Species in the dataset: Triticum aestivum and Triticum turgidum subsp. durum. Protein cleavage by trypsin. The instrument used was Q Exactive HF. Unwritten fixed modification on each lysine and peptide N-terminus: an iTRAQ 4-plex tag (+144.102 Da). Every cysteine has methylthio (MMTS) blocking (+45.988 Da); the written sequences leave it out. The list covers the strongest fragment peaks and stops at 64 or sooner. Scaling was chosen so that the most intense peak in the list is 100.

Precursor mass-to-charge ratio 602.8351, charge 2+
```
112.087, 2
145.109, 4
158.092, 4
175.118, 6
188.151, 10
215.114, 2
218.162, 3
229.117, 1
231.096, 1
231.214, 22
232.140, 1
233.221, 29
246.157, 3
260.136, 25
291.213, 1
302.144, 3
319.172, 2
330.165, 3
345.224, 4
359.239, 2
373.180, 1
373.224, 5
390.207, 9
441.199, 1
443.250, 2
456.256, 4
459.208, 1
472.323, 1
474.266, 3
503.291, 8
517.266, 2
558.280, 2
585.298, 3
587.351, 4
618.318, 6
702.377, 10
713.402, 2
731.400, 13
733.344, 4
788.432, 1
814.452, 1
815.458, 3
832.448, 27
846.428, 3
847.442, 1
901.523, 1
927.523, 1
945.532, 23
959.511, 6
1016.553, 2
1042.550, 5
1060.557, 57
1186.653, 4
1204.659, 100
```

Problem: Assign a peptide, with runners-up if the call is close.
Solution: DITEVIASGR, 0.99

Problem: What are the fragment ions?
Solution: 112.087 immonium R-NH3; 145.109 cleaved tag; 158.092 y1-NH3; 175.118 y1; 215.114 y2-NH3; 232.140 y2; 260.136 b1; 302.144 y3-NH3; 319.172 y3; 330.165 TEV internal; 345.224 a2; 373.180 y4-NH3; 390.207 y4; 443.250 ITEV internal; 456.256 b3-H2O; 474.266 b3; 503.291 y5; 585.298 b4-H2O; 702.377 b5; 731.400 y7; 815.458 b6; 832.448 y8; 927.523 y9-H2O; 945.532 y9; 1204.659 precursor

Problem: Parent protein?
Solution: Uncharacterized protein (TRITD_1Av1G172660, A0A9R0QAA4, Triticum turgidum), residues 50 to 59 (shared; other genes: 4).

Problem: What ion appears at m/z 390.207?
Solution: Identity of m/z 390.207: y4 - the last 4 residues (ASGR), charge 1+.

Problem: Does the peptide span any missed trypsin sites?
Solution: Count: 0.

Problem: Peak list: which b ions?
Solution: b1, b3, b5 and b6.